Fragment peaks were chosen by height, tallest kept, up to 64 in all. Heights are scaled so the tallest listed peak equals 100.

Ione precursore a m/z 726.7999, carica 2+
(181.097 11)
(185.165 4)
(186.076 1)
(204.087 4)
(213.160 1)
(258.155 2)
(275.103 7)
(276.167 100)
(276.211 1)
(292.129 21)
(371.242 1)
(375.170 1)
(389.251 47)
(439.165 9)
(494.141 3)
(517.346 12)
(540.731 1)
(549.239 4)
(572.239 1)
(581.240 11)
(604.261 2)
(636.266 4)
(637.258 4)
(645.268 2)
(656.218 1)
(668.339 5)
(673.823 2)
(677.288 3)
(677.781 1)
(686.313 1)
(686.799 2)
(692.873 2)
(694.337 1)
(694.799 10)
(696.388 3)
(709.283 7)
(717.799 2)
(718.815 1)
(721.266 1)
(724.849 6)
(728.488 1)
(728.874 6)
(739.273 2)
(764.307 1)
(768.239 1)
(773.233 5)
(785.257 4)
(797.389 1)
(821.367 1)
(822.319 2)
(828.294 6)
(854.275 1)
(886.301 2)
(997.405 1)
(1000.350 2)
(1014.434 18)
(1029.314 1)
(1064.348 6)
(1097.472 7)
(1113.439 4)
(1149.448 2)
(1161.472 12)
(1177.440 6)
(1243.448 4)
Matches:
#1 YQM[Oxidation]GC[Carbamidomethyl]EC[Trioxidation]KITR, 0.90
Molecular formula: C56H93N17O22S3 | Calculated monoisotopic mass: 1451.5843 Da | Explained intensity: 76% | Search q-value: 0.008 | Protein's organism: Homo sapiens | Observed mass: 1451.585 Da | Residues the ladder does not order: G4-C5, T10-R11
Identified fragments:
mz,ion
258.155,y2-H2O
275.103,b2-NH3
276.167,y2
292.129,b2
371.242,y3-H2O
389.251,y3
439.165,b3
494.141,internal M[Oxidation]GC[Carbamidomethyl]E
517.346,y4
549.239,y9-CH4SO++
572.239,y9-H2O++
581.240,y9++
636.266,y10-H2O++
645.268,y10++
656.218,b5
668.339,y5
694.799,p-CH4SO++
717.799,p-H2O++
721.266,b6-CH4SO
768.239,b6-NH3
785.257,b6
797.389,y6
997.405,y8-NH3
1000.350,b8-CH4SO
1014.434,y8
1064.348,b8
1097.472,y9-CH4SO
1113.439,b9-CH4SO
1161.472,y9
1177.440,b9

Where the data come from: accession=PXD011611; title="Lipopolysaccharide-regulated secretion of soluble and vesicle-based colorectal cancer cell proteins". The material is from Homo sapiens. Experimental condition: health: colorectal cancer. Proteins were digested with trypsin. Spectra from Q Exactive, fragmentation method HCD.